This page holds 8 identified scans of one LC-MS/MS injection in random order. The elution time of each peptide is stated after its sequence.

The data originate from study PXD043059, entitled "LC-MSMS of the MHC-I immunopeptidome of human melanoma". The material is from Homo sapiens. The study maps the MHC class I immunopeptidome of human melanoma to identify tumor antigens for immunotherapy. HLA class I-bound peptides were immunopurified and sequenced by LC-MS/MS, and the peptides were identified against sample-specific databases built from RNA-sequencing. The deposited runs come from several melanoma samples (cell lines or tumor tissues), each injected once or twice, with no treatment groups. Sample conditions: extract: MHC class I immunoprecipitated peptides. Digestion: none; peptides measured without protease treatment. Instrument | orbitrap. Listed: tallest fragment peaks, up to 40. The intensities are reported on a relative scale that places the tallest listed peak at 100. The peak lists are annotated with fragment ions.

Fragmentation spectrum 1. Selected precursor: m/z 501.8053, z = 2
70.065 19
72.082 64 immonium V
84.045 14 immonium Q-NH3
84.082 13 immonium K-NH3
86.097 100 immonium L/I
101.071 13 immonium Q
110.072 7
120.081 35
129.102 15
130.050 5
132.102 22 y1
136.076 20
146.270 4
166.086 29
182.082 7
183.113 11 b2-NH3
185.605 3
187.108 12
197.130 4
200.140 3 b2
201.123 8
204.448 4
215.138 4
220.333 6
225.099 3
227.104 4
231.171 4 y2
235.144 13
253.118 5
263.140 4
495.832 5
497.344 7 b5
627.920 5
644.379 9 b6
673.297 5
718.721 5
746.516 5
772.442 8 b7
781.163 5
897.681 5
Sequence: KAALIM[Oxidation]QVL
Estimated confidence: confident
tR = 71.7 min

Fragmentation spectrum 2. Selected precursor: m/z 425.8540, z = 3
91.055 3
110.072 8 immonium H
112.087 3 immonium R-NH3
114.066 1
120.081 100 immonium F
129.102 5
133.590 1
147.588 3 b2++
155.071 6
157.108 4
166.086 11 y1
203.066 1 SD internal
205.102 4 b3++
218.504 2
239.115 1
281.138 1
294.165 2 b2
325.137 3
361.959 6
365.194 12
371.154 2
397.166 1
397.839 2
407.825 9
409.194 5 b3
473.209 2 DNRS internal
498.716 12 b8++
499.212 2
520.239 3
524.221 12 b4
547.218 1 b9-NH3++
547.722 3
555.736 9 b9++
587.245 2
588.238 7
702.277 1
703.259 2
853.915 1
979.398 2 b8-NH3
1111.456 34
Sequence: RHDDNRSDNF
Estimated confidence: confident
tR = 17.3 min

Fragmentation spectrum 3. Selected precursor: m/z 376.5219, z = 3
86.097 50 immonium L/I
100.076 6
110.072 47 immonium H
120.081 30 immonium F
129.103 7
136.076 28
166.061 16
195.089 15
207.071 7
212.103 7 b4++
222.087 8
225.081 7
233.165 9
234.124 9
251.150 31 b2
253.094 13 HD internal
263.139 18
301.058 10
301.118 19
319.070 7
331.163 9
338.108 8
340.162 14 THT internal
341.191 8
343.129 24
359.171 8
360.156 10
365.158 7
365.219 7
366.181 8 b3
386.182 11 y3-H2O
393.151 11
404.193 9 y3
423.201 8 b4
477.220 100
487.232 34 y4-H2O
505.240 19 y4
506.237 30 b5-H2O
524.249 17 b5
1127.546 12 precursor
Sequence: IHDGTVTHTF
Estimated confidence: confident
tR = 39.3 min

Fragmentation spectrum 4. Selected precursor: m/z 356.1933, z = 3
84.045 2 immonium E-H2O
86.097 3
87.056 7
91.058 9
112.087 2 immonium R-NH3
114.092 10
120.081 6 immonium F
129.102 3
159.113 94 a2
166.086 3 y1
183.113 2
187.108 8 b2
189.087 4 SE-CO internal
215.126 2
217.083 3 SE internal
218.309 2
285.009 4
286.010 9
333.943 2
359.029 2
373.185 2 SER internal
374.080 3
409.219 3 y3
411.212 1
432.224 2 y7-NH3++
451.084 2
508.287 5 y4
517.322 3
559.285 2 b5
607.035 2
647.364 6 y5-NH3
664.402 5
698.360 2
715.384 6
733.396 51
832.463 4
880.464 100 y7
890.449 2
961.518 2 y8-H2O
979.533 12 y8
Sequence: SVSERVSRF
Estimated confidence: confident
tR = 37.6 min

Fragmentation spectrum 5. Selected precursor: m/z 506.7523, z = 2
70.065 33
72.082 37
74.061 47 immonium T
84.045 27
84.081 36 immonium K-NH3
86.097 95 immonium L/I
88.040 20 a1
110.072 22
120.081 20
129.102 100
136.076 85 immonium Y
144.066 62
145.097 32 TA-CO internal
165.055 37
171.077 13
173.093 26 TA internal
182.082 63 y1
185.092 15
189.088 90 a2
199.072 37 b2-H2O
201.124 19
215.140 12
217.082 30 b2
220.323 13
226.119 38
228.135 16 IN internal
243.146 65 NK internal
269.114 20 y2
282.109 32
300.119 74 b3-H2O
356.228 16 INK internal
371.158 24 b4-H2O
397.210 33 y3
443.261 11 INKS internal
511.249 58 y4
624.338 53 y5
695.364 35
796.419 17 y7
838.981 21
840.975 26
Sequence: DTTAINKSY
Estimated confidence: confident
tR = 37.1 min

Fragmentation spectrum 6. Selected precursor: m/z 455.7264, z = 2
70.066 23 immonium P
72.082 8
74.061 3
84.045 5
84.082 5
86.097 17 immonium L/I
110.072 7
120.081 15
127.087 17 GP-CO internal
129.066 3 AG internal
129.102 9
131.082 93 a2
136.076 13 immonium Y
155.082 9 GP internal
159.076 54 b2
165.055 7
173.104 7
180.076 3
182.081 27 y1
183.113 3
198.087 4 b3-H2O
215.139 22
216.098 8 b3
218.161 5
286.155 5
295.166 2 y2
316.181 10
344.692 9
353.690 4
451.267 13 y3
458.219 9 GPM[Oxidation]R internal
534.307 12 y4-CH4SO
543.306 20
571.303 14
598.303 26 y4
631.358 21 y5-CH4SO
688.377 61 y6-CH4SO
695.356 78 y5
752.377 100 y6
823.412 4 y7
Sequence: SAGPM[Oxidation]RLY
Estimated confidence: confident
tR = 42.1 min

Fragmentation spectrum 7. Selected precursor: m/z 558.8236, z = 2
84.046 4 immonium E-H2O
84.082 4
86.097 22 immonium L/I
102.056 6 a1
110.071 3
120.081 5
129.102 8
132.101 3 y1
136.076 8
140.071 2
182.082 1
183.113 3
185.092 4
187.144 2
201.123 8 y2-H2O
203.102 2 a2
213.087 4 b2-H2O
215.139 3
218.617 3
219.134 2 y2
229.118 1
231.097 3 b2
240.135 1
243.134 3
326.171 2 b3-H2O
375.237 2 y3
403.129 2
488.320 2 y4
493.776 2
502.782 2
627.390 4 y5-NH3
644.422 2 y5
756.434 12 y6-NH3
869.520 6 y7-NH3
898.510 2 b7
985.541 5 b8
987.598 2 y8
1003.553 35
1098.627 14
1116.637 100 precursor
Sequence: ETIERLRSL
Estimated confidence: confident
tR = 52.8 min

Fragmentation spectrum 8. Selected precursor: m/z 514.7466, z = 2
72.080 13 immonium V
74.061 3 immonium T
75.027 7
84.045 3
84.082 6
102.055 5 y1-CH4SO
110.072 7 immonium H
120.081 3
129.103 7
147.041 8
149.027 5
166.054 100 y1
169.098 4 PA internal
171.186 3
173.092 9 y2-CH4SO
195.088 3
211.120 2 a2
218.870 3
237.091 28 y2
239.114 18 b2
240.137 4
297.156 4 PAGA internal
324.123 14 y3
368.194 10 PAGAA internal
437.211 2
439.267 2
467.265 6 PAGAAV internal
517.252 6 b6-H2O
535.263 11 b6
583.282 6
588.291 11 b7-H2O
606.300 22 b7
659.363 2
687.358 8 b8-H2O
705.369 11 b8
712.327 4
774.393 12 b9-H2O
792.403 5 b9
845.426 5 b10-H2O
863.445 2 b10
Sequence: HTPAGAAVSAM[Oxidation]
Estimated confidence: confident
tR = 27.9 min